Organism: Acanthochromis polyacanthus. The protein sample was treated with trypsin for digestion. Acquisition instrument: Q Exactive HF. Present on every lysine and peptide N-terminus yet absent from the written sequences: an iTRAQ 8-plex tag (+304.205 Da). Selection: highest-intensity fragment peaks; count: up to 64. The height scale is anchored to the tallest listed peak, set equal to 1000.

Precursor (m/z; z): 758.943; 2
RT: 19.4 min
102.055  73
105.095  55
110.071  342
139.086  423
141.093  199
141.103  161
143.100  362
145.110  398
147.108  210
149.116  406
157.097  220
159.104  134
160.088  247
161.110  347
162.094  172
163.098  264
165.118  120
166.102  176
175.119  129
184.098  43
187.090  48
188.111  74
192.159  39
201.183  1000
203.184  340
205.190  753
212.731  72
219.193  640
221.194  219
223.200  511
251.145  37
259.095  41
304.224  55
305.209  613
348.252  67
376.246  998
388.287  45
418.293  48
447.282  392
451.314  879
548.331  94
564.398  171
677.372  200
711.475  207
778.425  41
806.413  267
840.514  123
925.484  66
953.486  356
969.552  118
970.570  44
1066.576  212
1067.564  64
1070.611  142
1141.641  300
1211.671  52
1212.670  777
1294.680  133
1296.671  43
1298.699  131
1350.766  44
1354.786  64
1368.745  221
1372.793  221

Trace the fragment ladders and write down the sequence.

For precursor m/z 758.943 and charge 2+: neutral mass 1515.871 Da.

y series, C-terminal end first, starting from the mass of water plus a proton (19.018):
y1 451.314: +432.296 = K(+304.21)
y2 564.398: +113.084 = L/I
y3 711.475: +147.077 = F
y4 840.514: +129.039 = E
y5 969.552: +129.038 = E
y6 1070.611: +101.059 = T
y7 1141.641: +71.030 = A
From the final y ion to the whole peptide (MH+): 375.24 = A with the terminal +304.21

The b ions, taken from the N-terminus, build up from a proton (1.007):
b1 376.246: +375.239 = A with the terminal +304.21
b2 447.282: +71.036 = A
b3 548.331: +101.049 = T
b4 677.372: +129.041 = E
b5 806.413: +129.041 = E
b6 953.486: +147.073 = F
b7 1066.576: +113.090 = L/I
Beyond the last b ion, up to the whole peptide (MH+, less water): 432.29 = K(+304.21)

Answer: the peptide is AATEEFIK, with calculated mass 1515.876 Da. The mass differences alone cannot distinguish L from I.

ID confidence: 0.99
Fragment annotation: y1 = 451.314; y2 = 564.398; y3 = 711.475; y4 = 840.514; y5 = 969.552; y6 = 1070.611; y7 = 1141.641; b1 = 376.246; b2 = 447.282; b3 = 548.331; b4 = 677.372; b5 = 806.413; b6 = 953.486; b7 = 1066.576; a1 = 348.252; a5 = 778.425; a6 = 925.484; imm E = 102.055; cleaved tag = 305.209